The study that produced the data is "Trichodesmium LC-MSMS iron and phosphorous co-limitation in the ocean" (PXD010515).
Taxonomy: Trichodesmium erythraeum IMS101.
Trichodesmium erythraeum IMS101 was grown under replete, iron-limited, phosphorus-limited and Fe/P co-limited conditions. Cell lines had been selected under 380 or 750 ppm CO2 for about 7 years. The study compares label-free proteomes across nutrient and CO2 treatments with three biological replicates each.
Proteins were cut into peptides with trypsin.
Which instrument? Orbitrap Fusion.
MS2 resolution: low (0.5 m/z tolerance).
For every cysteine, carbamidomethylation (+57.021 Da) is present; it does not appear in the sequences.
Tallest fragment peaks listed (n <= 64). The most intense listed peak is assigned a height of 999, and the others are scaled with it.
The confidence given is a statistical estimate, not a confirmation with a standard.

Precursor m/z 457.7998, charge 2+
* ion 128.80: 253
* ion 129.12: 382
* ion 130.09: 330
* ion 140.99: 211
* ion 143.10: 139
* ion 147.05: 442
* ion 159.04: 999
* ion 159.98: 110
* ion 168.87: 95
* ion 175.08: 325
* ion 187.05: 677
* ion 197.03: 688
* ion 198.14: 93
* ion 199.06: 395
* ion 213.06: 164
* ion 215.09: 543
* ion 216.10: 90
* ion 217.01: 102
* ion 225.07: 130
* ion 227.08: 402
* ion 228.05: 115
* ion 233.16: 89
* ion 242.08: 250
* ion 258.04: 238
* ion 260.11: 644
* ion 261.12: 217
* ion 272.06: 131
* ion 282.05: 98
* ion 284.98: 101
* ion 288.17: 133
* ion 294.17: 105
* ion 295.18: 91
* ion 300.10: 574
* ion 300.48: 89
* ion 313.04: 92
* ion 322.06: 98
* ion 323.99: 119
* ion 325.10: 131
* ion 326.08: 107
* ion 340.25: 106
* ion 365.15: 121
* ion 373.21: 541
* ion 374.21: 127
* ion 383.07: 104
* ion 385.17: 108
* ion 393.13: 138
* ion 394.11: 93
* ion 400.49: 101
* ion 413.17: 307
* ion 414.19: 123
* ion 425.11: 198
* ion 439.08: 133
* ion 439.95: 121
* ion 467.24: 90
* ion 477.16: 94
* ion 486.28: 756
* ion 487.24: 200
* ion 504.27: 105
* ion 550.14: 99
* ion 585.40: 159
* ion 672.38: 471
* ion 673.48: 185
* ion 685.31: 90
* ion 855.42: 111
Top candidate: EISVILLK (confidence 0.99)
Calculated mass: 913.5848 Da
Explained intensity: 33%
Cleavages seen: 6 of 7
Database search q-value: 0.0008
Organism: Trichodesmium erythraeum
Precursor neutral mass: 913.585 Da
Residues whose order the peaks leave open: E1-I2
Assignments: y1 (147.05), y2 (260.11), y3 (373.21), y4 (486.28), y5 (585.40), y6 (672.38), y1-H2O (129.12), y2-H2O (242.08), b2-H2O (225.07), a2 (215.09), y3 isotope (374.21), y4 isotope (487.24), y6 isotope (673.48)